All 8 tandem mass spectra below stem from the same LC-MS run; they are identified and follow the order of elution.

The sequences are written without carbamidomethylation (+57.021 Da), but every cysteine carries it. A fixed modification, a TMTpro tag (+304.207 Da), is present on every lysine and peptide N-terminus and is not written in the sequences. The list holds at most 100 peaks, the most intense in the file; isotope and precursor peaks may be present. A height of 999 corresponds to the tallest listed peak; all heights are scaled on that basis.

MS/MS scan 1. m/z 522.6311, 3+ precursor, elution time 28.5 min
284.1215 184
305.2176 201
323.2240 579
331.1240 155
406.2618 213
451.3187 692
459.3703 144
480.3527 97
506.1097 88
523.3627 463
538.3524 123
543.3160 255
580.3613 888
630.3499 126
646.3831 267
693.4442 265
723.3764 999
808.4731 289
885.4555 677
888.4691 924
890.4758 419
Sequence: THSQDIEK, very high
Molecular formula: C55[13C]14H114N14[15N]4O22 | Calculated monoisotopic mass: 1564.8706 Da
Interpreted peaks: 580.3613 = y2, 451.3187 = y1, 808.4731 = y4, 693.4442 = y3, 543.3160 = b2, 406.2618 = b1, 331.1240 = internal-SQD, 630.3499 = b3

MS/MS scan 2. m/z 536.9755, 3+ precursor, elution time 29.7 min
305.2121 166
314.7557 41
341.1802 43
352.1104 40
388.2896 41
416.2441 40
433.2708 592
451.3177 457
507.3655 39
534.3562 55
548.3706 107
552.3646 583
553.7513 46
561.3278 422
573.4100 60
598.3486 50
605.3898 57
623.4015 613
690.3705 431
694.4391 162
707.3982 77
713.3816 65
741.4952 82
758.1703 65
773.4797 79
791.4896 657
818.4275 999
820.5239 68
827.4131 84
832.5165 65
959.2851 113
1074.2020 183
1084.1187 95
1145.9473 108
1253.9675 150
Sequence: QQEQPAATK, very high
Molecular formula: C57[13C]14H119N15[15N]4O22 | Calculated monoisotopic mass: 1607.9128 Da
Interpreted peaks: 818.4275 = b4, 791.4896 = y5, 623.4015 = y3, 433.2708 = b1, 552.3646 = y2, 451.3177 = y1, 690.3705 = b3, 561.3278 = b2, 305.2121 = cleaved tag, 694.4391 = y4, 773.4797 = y5-H2O, 605.3898 = y3-H2O, 534.3562 = y2-H2O, 341.1802 = internal-PAAT

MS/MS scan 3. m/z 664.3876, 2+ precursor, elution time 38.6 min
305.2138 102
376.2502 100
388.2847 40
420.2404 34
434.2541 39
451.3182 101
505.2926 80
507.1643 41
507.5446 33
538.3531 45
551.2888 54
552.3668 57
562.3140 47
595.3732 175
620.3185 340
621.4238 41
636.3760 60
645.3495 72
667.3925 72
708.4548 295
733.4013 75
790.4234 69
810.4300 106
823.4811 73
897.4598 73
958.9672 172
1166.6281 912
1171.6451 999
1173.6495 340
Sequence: AEDLGSK, very high
Molecular formula: C45[13C]14H100N10[15N]4O19 | Calculated monoisotopic mass: 1326.7640 Da
Interpreted peaks: 620.3185 = b3, 708.4548 = y4, 595.3732 = y3, 305.2138 = cleaved tag, 451.3182 = y1, 376.2502 = b1, 505.2926 = b2, 733.4013 = b4, 823.4811 = y5, 790.4234 = b5, 538.3531 = y2

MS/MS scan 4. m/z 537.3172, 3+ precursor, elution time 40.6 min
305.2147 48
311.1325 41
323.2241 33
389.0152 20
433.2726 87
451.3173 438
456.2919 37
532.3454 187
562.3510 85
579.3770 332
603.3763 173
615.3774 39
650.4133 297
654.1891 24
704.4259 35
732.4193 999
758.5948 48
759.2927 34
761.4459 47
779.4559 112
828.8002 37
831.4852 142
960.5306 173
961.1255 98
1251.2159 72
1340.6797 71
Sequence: QVAEVEAQK, very high
Molecular formula: C58[13C]14H122N14[15N]4O22 | Calculated monoisotopic mass: 1608.9332 Da
Interpreted peaks: 732.4193 = b4, 451.3173 = y1, 579.3770 = y2, 650.4133 = y3, 532.3454 = b2, 960.5306 = b6, 603.3763 = b3, 831.4852 = b5, 779.4559 = y4, 433.2726 = b1, 562.3510 = y2-NH3, 305.2147 = cleaved tag, 761.4459 = y4-H2O, 704.4259 = a4

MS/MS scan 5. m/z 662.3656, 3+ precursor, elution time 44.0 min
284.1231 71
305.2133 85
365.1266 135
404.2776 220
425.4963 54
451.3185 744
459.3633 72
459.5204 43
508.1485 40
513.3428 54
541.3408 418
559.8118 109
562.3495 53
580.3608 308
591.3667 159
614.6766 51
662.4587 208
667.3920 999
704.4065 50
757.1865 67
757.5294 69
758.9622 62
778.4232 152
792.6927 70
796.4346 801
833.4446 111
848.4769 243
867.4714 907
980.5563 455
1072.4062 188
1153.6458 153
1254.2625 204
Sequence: VHYETALAESEK, very high
Molecular formula: C76[13C]14H143N17[15N]4O28 | Calculated monoisotopic mass: 1984.0763 Da
Interpreted peaks: 667.3920 = y3, 867.4714 = y5, 796.4346 = y4, 451.3185 = y1, 980.5563 = y6, 541.3408 = b2, 580.3608 = y2, 404.2776 = b1, 778.4232 = y4-H2O, 833.4446 = b4, 559.8118 = b7 2+, 305.2133 = cleaved tag, 513.3428 = a2, 562.3495 = y2-H2O, 704.4065 = b3

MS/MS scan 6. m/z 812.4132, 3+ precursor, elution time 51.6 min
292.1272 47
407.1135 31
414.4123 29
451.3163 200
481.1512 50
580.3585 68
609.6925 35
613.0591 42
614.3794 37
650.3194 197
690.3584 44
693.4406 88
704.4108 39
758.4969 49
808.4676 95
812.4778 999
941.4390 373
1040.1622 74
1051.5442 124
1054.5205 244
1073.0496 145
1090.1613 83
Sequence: CGGAYQIGTTANEDLEK, very high
Molecular formula: C91[13C]14H169N23[15N]4O36S | Calculated monoisotopic mass: 2434.2295 Da
Interpreted peaks: 941.4390 = b6, 1054.5205 = b7, 451.3163 = y1, 650.3194 = b4, 1051.5442 = y6, 808.4676 = y4, 693.4406 = y3, 580.3585 = y2, 292.1272 = internal-YQ

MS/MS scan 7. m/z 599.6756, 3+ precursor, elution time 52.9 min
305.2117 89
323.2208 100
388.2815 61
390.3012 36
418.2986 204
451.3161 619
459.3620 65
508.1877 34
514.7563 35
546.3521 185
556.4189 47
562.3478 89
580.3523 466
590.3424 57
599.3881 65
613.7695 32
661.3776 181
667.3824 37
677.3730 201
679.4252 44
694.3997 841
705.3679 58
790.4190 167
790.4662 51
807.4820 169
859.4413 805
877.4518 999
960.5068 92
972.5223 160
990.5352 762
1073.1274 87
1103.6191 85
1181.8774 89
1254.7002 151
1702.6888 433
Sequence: IQDESLINEK, high
Molecular formula: C66[13C]14H135N15[15N]4O26 | Calculated monoisotopic mass: 1796.0177 Da
Interpreted peaks: 877.4518 = b5, 694.3997 = y3, 859.4413 = b5-H2O, 990.5352 = b6, 451.3161 = y1, 580.3523 = y2, 418.2986 = b1, 677.3730 = y3-NH3, 546.3521 = b2, 661.3776 = b3, 807.4820 = y4, 790.4190 = b4, 972.5223 = b6-H2O, 305.2117 = cleaved tag, 562.3478 = y2-H2O, 1103.6191 = b7, 390.3012 = a1

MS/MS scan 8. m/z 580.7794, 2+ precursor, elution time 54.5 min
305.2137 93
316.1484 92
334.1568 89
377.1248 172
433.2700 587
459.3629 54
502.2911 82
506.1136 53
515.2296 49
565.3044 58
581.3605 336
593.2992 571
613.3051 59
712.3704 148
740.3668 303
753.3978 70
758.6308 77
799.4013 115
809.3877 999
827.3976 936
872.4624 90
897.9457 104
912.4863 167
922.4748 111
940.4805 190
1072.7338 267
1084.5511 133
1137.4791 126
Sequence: QCFSLSD, high
Molecular formula: C43[13C]7H78N10[15N]2O17S | Calculated monoisotopic mass: 1159.5504 Da
Interpreted peaks: 809.3877 = b4-H2O, 827.3976 = b4, 433.2700 = b1, 593.2992 = b2, 740.3668 = b3, 940.4805 = b5, 912.4863 = a5, 712.3704 = a3, 799.4013 = a4, 922.4748 = b5-H2O, 305.2137 = cleaved tag, 316.1484 = y3-H2O, 334.1568 = y3, 565.3044 = a2

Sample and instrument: Sample species: Homo sapiens. Urea lysis, reduction/alkylation, Lys-C digestion, TMTpro 16-plex labelling, pooling, high-pH reversed-phase fractionation into 24 concatenated fractions; nanoLC C18 120-min gradient, Q Exactive HF-X, top-20 DDA. Recorded for this sample: run type: fraction series; extract: whole proteome (no phospho-enrichment); tmt channels: vehicle (DMSO) or ALK inhibitor (AL1), monoculture or coculture with fibroblasts, 4 replicates each; fraction: 10.